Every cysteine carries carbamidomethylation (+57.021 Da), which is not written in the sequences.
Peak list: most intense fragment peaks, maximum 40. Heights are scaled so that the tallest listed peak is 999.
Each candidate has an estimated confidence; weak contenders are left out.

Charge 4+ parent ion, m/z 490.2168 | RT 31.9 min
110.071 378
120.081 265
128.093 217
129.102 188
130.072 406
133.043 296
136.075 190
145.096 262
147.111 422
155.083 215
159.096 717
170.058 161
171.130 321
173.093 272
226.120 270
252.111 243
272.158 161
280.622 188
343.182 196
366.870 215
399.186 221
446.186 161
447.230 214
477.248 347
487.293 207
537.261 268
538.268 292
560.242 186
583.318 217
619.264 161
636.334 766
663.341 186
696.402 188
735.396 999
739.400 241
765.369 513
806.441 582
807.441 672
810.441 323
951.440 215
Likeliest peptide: NHGHNVCSTWGNFHYK
How sure: 90%
Calculated monoisotopic mass: 1956.8438 Da
Precursor mass error: -2.9 ppm
Cleavages seen: 7 of 15
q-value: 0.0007
Protein: Mucin-2 (MUC2, Q02817)
Location: 31-46
Residues whose order the peaks leave open: N1-H2, G3-H4, V6-T9, G11-F13, H14-Y15
Labelled peaks: 110.07 -> H immonium | 120.08 -> F immonium | 129.10 -> y1-H2O | 133.04 -> C(cam) immonium | 136.08 -> Y immonium | 147.11 -> y1 | 252.11 -> b2 | 280.62 -> b5++ | 446.19 -> b4 | 447.23 -> y3 | 560.24 -> b5 | 765.37 -> y6 | 951.44 -> y7
Likely co-fragmented peptide: ATAVVDGAFK (2+, m/z 489.76): 173.09 -> b2 | 537.26 -> y5 | 636.33 -> y6 | 735.40 -> y7 | 806.44 -> y8

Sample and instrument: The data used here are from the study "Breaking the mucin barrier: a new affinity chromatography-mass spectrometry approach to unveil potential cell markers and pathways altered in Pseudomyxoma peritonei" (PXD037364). Species in the dataset: Homo sapiens and Trypanosoma cruzi cruzi. Peptides were generated by digestion with trypsin. The mass spectrometer was TripleTOF 6600.